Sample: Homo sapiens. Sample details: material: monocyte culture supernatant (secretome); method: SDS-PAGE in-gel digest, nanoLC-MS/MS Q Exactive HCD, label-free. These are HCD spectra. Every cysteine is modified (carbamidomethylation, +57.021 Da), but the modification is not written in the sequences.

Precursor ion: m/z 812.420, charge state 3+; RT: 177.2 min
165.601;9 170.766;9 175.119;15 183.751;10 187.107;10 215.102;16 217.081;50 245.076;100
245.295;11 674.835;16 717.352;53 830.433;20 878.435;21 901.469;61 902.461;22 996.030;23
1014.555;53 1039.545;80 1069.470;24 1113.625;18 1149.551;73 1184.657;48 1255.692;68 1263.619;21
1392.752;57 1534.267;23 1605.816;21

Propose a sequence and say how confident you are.
N(deam)ELSVDEAALHAAVIAINEAIDR - confident

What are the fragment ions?
y1 175.119
internal-SV 187.107
internal-VD 215.102
a2 217.081
b2 245.076
y6 717.352
y7 830.433
y8 901.469
y19(2+) 996.030
y9 1014.555
y20(2+) 1039.545
y10 1113.625
y11 1184.657
y12 1255.692
y13 1392.752
b16 1605.816

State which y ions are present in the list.
y1, y6, y7, y8, y9, y10, y11, y12, y13, y19 and y20.

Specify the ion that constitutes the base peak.
The ion b2 accounts for m/z 245.076: the first 2 residues (NE), charge 1+.

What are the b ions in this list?
b2 and b16.

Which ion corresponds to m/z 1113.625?
That's y10 at m/z 1113.625, in other words the last 10 residues (VIAINEAIDR), charge 1+.